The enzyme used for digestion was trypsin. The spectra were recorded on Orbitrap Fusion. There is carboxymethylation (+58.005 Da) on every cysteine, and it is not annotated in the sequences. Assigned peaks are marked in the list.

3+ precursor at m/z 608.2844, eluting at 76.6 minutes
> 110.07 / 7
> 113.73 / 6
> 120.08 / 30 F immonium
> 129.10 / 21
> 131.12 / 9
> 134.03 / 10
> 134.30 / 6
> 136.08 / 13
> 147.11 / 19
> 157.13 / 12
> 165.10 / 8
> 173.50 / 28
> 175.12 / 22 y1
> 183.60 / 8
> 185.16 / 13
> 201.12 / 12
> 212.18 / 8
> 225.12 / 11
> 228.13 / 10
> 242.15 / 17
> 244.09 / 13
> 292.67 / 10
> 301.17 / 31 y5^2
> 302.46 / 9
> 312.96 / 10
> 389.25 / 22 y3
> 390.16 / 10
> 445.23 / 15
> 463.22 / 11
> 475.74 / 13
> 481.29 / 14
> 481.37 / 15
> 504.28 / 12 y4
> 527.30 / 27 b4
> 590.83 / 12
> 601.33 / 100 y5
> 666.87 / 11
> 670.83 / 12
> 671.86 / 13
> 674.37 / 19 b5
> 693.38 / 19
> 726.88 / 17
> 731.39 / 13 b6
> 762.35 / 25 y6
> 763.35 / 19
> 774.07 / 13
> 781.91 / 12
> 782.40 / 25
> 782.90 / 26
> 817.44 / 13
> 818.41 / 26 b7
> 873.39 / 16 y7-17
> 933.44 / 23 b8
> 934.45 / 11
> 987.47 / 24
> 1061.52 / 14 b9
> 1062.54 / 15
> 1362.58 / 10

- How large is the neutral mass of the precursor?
  Applying (m/z − 1.00728) × 3 yields 1821.831 Da.

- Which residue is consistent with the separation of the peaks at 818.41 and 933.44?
  With a residue mass of 115.03, aspartate (D) matches the gap of 115.03.

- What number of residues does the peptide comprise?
  Number of residues: 15.

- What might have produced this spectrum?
  LRQEFGSDQCPDLTR
Est. probability: 99%

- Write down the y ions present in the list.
  y1, y3, y4, y5 and y6.